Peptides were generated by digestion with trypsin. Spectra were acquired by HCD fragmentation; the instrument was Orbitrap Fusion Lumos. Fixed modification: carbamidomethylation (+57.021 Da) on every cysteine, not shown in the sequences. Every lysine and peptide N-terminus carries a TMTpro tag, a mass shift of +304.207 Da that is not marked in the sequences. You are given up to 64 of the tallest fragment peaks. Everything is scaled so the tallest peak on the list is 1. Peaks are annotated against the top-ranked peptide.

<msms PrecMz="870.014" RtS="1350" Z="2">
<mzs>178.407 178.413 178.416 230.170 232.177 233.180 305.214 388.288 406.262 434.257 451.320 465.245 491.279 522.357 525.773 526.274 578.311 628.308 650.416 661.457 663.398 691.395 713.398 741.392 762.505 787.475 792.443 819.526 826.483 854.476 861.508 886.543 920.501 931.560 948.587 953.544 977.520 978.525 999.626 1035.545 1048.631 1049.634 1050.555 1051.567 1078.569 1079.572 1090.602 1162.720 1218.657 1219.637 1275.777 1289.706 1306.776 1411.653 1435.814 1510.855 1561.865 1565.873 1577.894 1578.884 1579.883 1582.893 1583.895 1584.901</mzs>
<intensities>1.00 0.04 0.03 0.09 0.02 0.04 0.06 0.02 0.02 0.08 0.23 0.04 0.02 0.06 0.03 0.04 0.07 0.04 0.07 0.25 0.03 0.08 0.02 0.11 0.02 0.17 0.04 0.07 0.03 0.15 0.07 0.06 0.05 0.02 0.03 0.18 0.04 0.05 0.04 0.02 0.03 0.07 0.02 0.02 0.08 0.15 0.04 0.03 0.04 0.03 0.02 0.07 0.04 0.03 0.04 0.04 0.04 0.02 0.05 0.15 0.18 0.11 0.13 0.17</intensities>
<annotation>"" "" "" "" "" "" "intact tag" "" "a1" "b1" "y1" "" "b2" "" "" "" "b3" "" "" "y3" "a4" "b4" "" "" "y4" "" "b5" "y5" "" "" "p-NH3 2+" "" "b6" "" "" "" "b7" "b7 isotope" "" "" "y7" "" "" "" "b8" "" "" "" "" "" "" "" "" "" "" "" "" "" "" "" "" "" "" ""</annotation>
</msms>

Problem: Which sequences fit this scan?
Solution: EGSITQGTPLK
P(correct): 99%
Likely interfering peptide: CYLLVHQAK [z=2] - y2 522.357, b2 628.308, y3 650.416, b3 741.392, y4 787.475, b4 854.476, y5 886.543, b5 953.544, y6 999.626, b6 1090.602, b7 1218.657, y8 1275.777, b8 1289.706